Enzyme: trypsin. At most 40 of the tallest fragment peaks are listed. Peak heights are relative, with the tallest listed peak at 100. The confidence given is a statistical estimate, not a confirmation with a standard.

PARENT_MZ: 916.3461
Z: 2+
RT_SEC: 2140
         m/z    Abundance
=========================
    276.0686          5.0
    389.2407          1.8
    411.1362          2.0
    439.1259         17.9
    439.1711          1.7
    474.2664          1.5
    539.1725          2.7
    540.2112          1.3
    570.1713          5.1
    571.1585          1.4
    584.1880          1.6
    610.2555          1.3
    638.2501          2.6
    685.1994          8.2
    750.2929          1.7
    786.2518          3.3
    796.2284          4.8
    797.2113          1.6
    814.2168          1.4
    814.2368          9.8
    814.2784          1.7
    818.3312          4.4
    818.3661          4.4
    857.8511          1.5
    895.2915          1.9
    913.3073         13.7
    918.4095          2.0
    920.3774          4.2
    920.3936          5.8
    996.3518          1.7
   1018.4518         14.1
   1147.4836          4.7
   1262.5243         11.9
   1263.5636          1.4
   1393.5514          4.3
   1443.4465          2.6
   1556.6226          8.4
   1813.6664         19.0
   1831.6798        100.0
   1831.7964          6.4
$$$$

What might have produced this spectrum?
C[Carbamidomethyl]DYMDEVTY[Phospho]GELEK (confidence 99%)

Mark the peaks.
1831.6798 (prec); 439.1259 (b3); 1018.4518 (y8); 913.3073 (b7); 1262.5243 (y10); 814.2368 (b6); 1556.6226 (y12); 685.1994 (b5); 570.1713 (b4); 276.0686 (b2); 796.2284 (b6-H2O); 1147.4836 (y9); 818.3312 (y6); 1393.5514 (y11); 1443.4465 (b11); 411.1362 (a3); 895.2915 (b7-H2O); 389.2407 (y3); 996.3518 (b8-H2O)